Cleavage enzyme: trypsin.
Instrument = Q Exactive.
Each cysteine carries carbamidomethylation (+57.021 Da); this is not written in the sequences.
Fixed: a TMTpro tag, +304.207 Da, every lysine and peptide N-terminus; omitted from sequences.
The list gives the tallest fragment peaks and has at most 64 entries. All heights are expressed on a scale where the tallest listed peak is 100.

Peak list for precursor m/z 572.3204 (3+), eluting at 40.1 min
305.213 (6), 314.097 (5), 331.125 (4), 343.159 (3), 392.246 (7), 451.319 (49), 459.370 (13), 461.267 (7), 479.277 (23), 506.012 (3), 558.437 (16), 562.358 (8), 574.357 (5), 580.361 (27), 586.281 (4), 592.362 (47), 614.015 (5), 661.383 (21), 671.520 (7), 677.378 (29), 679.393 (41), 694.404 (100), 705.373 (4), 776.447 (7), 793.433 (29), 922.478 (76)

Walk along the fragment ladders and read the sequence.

Precursor neutral mass is 1713.939 Da (m/z 572.3204, charge state 3+).

Take water plus a proton (19.018) as the start and read the y series from the C-terminus:
y1 451.319: +432.301 = K(+304.21)
y2 580.361: +129.042 = E
y3 694.404: +114.043 = N
Going from the last y ion to the whole peptide (MH+): 1020.54 = an unread stretch

Take a proton (1.007) as the start and read the b series from the N-terminus:
b1 392.246: +391.239 = S with the terminal +304.21
b2 479.277: +87.031 = S
b3 592.362: +113.085 = L/I
b4 679.393: +87.031 = S
b5 793.433: +114.040 = N
b6 922.478: +129.045 = E

The complement of y 694.404 lies 99.07 from b 922.478: V

With a calculated mass of 1713.939 Da, SSLSNEVNEK is the matched peptide. Note that the steps do not separate L from I.

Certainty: firm
Fragment matches: 305.21: tag ion, 331.13: internal SNE, 343.16: internal NEV, 392.25: b1, 451.32: y1, 461.27: b2-18, 479.28: b2, 574.36: b3-18, 580.36: y2, 592.36: b3, 661.38: b4-18, 677.38: y3-17, 679.39: b4, 694.40: y3, 776.45: y4-17, 793.43: b5, 922.48: b6